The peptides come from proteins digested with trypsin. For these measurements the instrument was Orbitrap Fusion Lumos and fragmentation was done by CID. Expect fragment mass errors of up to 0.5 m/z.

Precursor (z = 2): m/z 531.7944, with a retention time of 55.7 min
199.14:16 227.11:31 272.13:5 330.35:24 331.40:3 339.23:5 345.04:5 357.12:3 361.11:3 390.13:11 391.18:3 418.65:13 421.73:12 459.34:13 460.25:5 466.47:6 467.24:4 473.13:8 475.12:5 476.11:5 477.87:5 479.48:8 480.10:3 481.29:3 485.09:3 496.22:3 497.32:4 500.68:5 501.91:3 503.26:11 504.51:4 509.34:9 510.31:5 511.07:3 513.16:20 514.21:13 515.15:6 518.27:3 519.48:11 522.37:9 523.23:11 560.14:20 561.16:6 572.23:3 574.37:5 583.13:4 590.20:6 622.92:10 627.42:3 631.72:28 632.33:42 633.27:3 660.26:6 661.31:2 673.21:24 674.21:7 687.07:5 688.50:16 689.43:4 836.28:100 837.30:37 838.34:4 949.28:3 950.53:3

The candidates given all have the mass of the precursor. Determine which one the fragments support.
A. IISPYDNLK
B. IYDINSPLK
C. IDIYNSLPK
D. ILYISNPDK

D = ILYISNPDK.

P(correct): 99%
Labelled peaks:
ion	m/z
y4	473.13
y5 +S	560.14
y6 +I	673.21
y7 +Y	836.28
y7(2+)	418.65
b2 +IL	227.11
b3 +Y	390.13
b4 +I	503.26
b5 +S	590.20
b5-H2O	572.23
a2	199.14
b3 13C	391.18
y5 13C	561.16
y6 13C	674.21
y7 13C	837.30